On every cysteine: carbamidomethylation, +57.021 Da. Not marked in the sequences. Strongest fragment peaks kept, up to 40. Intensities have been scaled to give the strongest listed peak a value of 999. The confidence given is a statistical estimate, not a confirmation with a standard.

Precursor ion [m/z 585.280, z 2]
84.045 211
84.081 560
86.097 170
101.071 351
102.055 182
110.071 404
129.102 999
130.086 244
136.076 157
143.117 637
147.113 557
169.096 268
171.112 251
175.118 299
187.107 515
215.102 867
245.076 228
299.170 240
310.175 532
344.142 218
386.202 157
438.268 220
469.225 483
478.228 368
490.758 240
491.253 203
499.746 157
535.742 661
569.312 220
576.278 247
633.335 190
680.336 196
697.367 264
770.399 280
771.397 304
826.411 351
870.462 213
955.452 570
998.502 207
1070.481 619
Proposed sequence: VDEEQMKYK
Conf.: 0.99
PTMs: none
Share of listed intensity explained: 70%
Observed mass: 1168.545 Da
Residues the ladder does not order: none
Fragment ions: 147.113 is y1; 310.175 is y2; 438.268 is y3; 569.312 is y4; 697.367 is y5; 826.411 is y6; 955.452 is y7; 478.228 is y7^2+; 1070.481 is y8; 535.742 is y8^2+; 215.102 is b2; 344.142 is b3; 129.102 is y1-18; 130.086 is y1-17; 680.336 is y5-17; 469.225 is y7-18^2+; 187.107 is a2; 576.278 is precursor-18^2+; 245.076 is DE internal; 84.045 is E-18 immonium; 84.081 is K-17 immonium; 101.071 is Q immonium; 102.055 is E immonium; 136.076 is Y immonium

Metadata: The study covers Homo sapiens and Mus musculus. Proteolysis: trypsin. Instrument of acquisition: Q Exactive.